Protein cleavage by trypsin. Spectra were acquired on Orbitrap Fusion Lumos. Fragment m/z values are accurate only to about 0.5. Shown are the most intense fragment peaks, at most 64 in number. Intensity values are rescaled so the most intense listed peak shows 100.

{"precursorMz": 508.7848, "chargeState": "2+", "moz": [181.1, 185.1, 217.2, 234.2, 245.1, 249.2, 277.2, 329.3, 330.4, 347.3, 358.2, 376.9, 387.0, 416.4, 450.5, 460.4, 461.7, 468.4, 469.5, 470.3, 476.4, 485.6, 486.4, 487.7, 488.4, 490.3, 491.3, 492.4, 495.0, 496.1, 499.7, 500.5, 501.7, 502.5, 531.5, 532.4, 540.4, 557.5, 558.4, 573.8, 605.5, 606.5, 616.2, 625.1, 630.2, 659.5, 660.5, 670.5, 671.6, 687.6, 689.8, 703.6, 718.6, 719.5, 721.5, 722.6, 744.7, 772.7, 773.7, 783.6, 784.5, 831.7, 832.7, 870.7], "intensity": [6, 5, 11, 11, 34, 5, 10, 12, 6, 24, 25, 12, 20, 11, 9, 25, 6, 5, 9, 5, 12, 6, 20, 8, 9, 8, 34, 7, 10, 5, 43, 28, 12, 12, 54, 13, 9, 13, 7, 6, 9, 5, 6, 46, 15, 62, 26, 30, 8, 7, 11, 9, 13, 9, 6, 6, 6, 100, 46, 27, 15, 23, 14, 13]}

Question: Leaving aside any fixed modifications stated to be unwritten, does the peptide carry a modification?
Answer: No, nothing to report.

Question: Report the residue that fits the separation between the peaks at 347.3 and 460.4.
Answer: Spacing 113.1 -> leucine or isoleucine (L/I), residue mass 113.1.

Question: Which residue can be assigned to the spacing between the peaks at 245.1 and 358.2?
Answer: A difference of 113.1 is observed; it matches leucine or isoleucine (L/I), residue mass 113.1.

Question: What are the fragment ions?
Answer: y2 +SK = 234.2 | y3 +L = 347.3 | y4 +L = 460.4 | y5 +A = 531.5 | y6 +Q = 659.5 | y7 +L = 772.7 | y7^2+ = 387.0 | b2 +DE = 245.1 | b3 +L = 358.2 | b4 +Q = 486.4 | b5 +A = 557.5 | b6 +L = 670.5 | b7 +L = 783.6 | b8 +S = 870.7 | y3-H2O = 329.3 | b4-H2O = 468.4 | b5-NH3 = 540.4 | a2 = 217.2 | p-H2O^2+ = 499.7 | y5 iso1 = 532.4 | y6 iso1 = 660.5 | b6 iso1 = 671.6 | y7 iso1 = 773.7 | b7 iso1 = 784.5

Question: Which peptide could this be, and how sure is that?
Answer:
  DELQALLSK (0.99)